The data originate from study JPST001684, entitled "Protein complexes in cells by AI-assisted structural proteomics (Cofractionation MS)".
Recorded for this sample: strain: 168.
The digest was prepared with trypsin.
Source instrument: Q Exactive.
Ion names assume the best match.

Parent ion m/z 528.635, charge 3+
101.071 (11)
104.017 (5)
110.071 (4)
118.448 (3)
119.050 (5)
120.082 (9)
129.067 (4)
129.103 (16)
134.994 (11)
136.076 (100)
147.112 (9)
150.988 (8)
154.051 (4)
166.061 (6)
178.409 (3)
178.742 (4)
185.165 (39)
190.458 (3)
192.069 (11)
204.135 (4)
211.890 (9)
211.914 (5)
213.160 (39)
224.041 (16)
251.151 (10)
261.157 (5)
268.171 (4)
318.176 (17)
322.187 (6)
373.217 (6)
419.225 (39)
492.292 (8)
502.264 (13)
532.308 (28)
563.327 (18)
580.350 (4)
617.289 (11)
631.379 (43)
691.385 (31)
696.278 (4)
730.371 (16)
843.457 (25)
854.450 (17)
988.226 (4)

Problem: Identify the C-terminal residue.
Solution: Lysine, symbol K.

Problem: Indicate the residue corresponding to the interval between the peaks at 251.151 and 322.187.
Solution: That is a gap of 71.036, so it matches alanine (A) (residue mass 71.037).

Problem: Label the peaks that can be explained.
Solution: 147.112 y(1)+ | 204.135 y(2)+ | 261.157 y(3)+ | 318.176 y(4)+ | 419.225 y(5)+ | 532.308 y(6)+ | 631.379 y(7)+ | 251.151 b(2)+ | 322.187 b(3)+ | 492.292 b(5)+ | 563.327 b(6)+ | 691.385 b(7)+ | 854.450 b(8)+ | 129.103 y(1)-H2O+ | 129.067 internal-GA | 185.165 internal-VI-CO | 213.160 internal-VI | 101.071 Imm-Q | 110.071 Imm-H | 136.076 Imm-Y

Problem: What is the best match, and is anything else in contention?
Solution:
  IHALGAQYVVITGGGK: almost certain

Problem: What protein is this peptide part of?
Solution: Pyridoxine kinase (pdxK, P39610), residues 167 to 182.